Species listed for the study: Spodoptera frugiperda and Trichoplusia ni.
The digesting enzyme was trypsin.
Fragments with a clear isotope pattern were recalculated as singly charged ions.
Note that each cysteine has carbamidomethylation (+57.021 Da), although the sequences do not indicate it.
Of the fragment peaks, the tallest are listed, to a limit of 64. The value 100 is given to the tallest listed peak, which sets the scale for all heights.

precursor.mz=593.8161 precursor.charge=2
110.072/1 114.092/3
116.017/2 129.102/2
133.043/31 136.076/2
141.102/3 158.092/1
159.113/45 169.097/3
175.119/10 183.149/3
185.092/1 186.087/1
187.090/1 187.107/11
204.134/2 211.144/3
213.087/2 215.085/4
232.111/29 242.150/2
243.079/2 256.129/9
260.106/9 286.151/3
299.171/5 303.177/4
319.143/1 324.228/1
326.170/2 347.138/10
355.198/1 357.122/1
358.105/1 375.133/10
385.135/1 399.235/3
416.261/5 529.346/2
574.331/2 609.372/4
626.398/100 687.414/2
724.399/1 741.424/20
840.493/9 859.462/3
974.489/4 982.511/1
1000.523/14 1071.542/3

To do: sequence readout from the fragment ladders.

Charge 2+ and m/z 593.8161 put the neutral mass of the precursor at 1185.618 Da.

y ions read from the C-terminal end; the starting point is water plus a proton (19.018):
y1 175.119: +156.101 = R
y2 303.177: +128.058 = Q
y3 416.261: +113.084 = L/I
y4 529.346: +113.085 = L/I
y5 626.398: +97.052 = P
y6 741.424: +115.026 = D
y7 840.493: +99.069 = V
y8 1000.523: +160.030 = C(+57.02)
From the last y ion to the whole peptide (MH+): 186.10 = perhaps S + V (order unknown)

b ions in order from the N-terminus, measured from a proton (1.007):
b2 187.107: +186.100 = perhaps S + V (order unknown)
b3 347.138: +160.031 = C(+57.02)

Together the steps give [186.100]CVDPLLQR, with each open stretch written as its mass. Each L may be isoleucine.

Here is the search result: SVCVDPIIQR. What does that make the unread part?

186.100 = SV (calculated 186.100)
The peptide's calculated mass is 1185.618 Da.

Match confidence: 99%
Explained peaks: y5 626.40, a2 159.11, Imm-C(cam) 133.04, int. VC-CO 232.11, y6 741.42, y8 1000.52, b2 187.11, b3 347.14, int. CVD 375.13, y1 175.12, int. VC 260.11, y7 840.49, y3 416.26, y2 303.18, y5-NH3 609.37, int. PI 211.14, y2-NH3 286.15, b2-H2O 169.10, int. PI-CO 183.15, y3-NH3 399.24, int. DPI 326.17, y4 529.35, int. IQ 242.15, int. DP 213.09, int. DP-CO 185.09, y6-NH3 724.40, int. PII 324.23, y1-NH3 158.09, y8-H2O 982.51, a3 319.14